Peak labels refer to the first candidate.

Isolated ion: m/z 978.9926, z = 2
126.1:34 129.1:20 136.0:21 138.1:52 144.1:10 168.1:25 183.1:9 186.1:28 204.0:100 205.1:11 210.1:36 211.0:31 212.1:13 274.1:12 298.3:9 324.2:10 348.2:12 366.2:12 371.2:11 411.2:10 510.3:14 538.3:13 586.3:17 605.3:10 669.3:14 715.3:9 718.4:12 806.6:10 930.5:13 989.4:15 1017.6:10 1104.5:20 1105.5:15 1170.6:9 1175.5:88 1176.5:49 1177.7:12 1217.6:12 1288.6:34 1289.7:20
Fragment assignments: 371.2 y3; 989.4 y9; 1175.5 y11; 1288.6 y12; 806.6 y15(2+); 669.3 b6; 538.3 b5-18; 1176.5 y11+i; 1289.7 y12+i
Best candidate: EESPLLIGQ(+0.98)Q(+0.98)STVSDVPR
Match confidence: more likely than not

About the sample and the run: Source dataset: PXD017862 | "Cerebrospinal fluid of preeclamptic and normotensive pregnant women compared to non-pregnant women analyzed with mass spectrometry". The sample was sourced from Homo sapiens. Sample conditions: material: cerebrospinal fluid; clinical group: non-pregnant. Protein cleavage by trypsin. Recorded with HCD fragmentation (instrument: Orbitrap Fusion Lumos). Low-resolution MS/MS; allow 0.5 m/z on fragment masses.